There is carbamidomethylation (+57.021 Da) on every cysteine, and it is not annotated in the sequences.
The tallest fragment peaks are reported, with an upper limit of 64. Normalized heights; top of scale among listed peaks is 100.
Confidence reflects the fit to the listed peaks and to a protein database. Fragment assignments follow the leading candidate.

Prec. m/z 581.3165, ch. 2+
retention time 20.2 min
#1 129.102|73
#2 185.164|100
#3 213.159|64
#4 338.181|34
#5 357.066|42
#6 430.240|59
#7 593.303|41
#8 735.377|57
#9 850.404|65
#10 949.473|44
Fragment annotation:
ion	m/z
y4	430.240
y5 +Y	593.303
y7 +AA	735.377
y8 +D	850.404
y9 +V	949.473
b2 +LV	213.159
a2	185.164
Best match: LVVDAAYPSAR
Assignment confidence: 0.99
Mods: none | Chemical formula: C52H84N14O16 | Monoisotopic mass: 1160.6190 Da | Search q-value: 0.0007 | Precursor neutral mass: 1160.618 Da

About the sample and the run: Conditions of this sample: material: biological traces on historical clothing; extract: SDS-PAGE single band, trypsin digest. The proteins had been digested by trypsin. What were the spectra measured on? Orbitrap Astral.